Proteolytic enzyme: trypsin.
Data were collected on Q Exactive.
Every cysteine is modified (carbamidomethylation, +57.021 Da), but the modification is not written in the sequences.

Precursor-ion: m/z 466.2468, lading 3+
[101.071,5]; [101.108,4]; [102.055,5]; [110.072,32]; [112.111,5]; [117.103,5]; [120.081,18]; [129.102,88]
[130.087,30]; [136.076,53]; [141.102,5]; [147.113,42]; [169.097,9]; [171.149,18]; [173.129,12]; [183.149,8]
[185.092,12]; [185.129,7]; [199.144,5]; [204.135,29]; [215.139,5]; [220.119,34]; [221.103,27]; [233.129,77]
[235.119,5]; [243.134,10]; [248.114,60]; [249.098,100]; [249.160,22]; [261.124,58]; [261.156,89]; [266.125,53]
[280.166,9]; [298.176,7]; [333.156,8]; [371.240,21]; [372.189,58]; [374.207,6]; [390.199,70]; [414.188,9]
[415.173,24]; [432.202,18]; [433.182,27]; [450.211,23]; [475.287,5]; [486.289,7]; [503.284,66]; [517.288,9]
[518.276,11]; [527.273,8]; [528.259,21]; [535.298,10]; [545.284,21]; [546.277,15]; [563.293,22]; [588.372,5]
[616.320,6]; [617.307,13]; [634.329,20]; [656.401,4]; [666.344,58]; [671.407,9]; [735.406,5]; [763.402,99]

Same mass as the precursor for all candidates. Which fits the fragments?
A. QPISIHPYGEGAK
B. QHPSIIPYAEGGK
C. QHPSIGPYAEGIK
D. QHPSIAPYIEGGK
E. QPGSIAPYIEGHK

D. Matching b and y ions: 1 for A, 7 for B, 5 for C, 11 for D and 1 for E.

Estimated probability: 99%
Annotated peaks: 147.113 y1 +K, 204.135 y2 +G, 261.156 y3 +G, 390.199 y4 +E, 503.284 y5 +I, 666.344 y6 +Y, 763.402 y7 +P, 266.125 b2 +QH, 450.211 b4 +PS, 563.293 b5 +I, 634.329 b6 +A, 129.102 y1-18, 130.087 y1-17, 372.189 y4-18, 248.114 b2-18, 249.098 b2-17, 432.202 b4-18, 433.182 b4-17, 545.284 b5-18, 546.277 b5-17, 616.320 b6-18, 617.307 b6-17, 101.071 a1, 535.298 a5, 141.102 int. AP-28, 169.097 int. AP, 185.092 int. PS, 185.129 int. IA, 215.139 int. IE-28, 233.129 int. PY-28, 235.119 int. HP, 243.134 int. IE, 261.124 int. PY, 280.166 int. PSI-18, 298.176 int. PSI, 374.207 int. PYI, 101.108 imm K, 102.055 imm E, 110.072 imm H, 136.076 imm Y